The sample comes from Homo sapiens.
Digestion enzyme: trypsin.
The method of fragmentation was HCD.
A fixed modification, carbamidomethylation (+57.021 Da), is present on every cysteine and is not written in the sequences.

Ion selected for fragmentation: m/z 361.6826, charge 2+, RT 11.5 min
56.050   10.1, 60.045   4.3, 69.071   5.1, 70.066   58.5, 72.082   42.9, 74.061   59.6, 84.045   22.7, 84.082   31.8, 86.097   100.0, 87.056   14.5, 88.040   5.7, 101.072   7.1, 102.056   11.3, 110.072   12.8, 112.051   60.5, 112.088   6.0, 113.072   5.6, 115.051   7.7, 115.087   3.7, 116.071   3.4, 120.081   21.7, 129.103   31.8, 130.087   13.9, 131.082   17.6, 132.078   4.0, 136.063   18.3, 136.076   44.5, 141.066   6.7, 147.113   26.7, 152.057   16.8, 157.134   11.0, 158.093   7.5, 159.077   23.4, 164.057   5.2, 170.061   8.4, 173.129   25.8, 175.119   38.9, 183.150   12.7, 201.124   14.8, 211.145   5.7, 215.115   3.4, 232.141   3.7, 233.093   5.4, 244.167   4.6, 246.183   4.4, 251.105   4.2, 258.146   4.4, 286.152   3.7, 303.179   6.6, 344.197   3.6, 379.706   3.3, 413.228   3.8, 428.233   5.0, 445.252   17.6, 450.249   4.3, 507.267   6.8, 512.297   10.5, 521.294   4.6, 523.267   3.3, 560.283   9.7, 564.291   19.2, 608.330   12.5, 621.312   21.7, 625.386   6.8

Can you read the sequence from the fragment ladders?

Precursor at m/z 361.6826 and 2+, hence neutral mass 721.351 Da.

Take water plus a proton (19.018) as the start and read the y series from the C-terminus:
y1 175.119: +156.101 = R
y2 303.179: +128.060 = Q
y3 450.249: +147.070 = F
y4 507.267: +57.018 = G
y5 564.291: +57.024 = G
y6 621.312: +57.021 = G
From the last y ion to the whole peptide (MH+): 101.05 = T

The matched peptide reads TGGGFQR and has a calculated mass of 721.351 Da.

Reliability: confident, 99%
Explained peaks: a1 at 74.061; imm(Q-17) at 84.045; imm(Q) at 101.072; imm(R-17) at 112.088; imm(F) at 120.081; a2 at 131.082; b2-18 at 141.066; y1-17 at 158.093; b2 at 159.077; y1 at 175.119; y2-17 at 286.152; y2 at 303.179; y3 at 450.249; y4 at 507.267; y5 at 564.291; y6 at 621.312